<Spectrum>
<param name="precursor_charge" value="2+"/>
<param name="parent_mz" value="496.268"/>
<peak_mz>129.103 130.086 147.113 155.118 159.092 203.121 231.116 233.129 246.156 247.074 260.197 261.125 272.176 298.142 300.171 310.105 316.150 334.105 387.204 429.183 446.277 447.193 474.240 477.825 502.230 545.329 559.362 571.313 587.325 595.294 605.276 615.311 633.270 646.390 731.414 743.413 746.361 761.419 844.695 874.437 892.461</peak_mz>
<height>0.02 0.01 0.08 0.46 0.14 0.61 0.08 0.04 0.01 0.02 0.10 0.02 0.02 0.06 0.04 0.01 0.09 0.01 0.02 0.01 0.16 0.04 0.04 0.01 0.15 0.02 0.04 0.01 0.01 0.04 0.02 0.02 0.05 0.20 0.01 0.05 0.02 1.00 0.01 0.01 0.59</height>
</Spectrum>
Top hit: VMDSLWLK
Certainty: 0.99
Runners-up: n/a
Calculated monoisotopic mass: 990.5208 Da; Share of listed intensity explained: 81%; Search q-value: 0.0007; Residues whose order the peaks leave open: none
Peak assignments: y1-H2O at 129.103, y1-NH3 at 130.086, y1 at 147.113, imm. W at 159.092, a2 at 203.121, b2 at 231.116, MD internal at 247.074, y2 at 260.197, LW-CO internal at 272.176, DSL-H2O internal at 298.142, LW internal at 300.171, DSL internal at 316.150, MDS internal at 334.105, SLW internal at 387.204, y3 at 446.277, MDSL internal at 447.193, DSLW internal at 502.230, y4 at 559.362, y5 at 646.390, y6-H2O at 743.413, y6 at 761.419, y7 at 892.461

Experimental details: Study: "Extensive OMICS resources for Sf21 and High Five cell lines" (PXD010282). The study's record names Spodoptera frugiperda and Trichoplusia ni. Sample details: strain: High Five; material: cells; extract: tryptic peptides, high pH reversed-phase prefractionated; method: MaxQuant Andromeda peak list, HCD FTMS. The sample was digested using trypsin. Peaks come from MaxQuant's processed lists, in which most multiply charged fragments are given as 1+.